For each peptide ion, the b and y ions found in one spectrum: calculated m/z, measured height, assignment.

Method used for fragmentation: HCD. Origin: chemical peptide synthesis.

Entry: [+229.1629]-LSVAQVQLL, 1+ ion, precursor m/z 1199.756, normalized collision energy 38
132.102,2 y1+
245.186,1 y2+
343.254,47 b1+
430.286,92 b2+
529.355,69 b3+
600.392,83 b4+
728.450,100 b5+
827.519,27 b6+
955.577,17 b7+
1068.661,2 b8+

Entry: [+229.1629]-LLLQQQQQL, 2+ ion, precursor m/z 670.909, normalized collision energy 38
132.102,7 y1+
260.160,9 y2+
343.254,38 b1+
456.338,88 b2+
569.422,100 b3+
697.481,80 b4+
825.540,41 b5+
953.598,18 b6+
1081.657,6 b7+

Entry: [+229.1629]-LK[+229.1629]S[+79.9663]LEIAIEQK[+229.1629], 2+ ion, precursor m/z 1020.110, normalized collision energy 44
343.254,82 b1+
376.276,100 y1+
504.334,78 y2+
633.377,55 y3+
700.512,49 b2+
746.461,22 y4+
817.498,41 y5+
930.582,15 y6+

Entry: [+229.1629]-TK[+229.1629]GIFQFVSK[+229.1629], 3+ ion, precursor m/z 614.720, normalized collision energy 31
331.218,4 b1+
344.742,7 b2++
355.226,1 y4++
373.252,7 b3++
376.276,14 y1+
429.794,49 b4++
463.308,72 y2+
492.789,1 y6++
503.328,42 b5++
562.376,51 y3+
567.358,100 b6++
640.892,86 b7++
688.476,1 b2+
690.426,61 b8++
709.445,51 y4+
733.942,13 b9++
756.471,8 y9++
837.503,21 y5+
858.581,9 b4+
984.572,24 y6+
1005.650,9 b5+
1097.656,2 y7+
1280.777,2 b7+
1379.845,2 b8+

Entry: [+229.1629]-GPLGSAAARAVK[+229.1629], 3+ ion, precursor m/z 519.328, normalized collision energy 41
287.192,52 b1+
351.745,6 y4++
376.276,100 y1+
384.244,5 b2+
387.263,5 y5++
422.782,5 y6++
458.301,5 y7++
475.344,60 y2+
497.328,19 b3+
501.816,5 y8++
505.801,38 b9++
530.327,22 y9++
541.319,10 b10++
546.381,88 y3+
554.350,27 b4+
586.869,8 y10++
590.854,10 b11++
635.396,55 y11++
641.382,46 b5+
712.419,48 b6+
773.519,1 y5+
783.456,27 b7+
854.493,9 b8+
915.594,1 y7+
1002.626,3 y8+
1059.647,7 y9+

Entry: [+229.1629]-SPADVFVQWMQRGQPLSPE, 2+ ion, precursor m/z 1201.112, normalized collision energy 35
245.113,32 y2+
317.202,80 b1+
332.145,16 y3+
485.292,10 b3+
542.282,13 y5+
600.319,100 b4+
699.387,30 b5+
837.935,5 b12++
846.456,31 b6+
866.446,6 b13++
883.463,4 y8+
930.475,21 b14++
945.524,15 b7+
979.001,6 b15++
994.488,3 y17++
1011.522,5 y9+
1035.543,13 b16++
1073.583,15 b8+
1079.059,13 b17++
1142.562,7 y10+
1259.662,4 b9+
1456.700,6 y12+
1555.769,3 y13+
1702.837,2 y14+
1801.905,3 y15+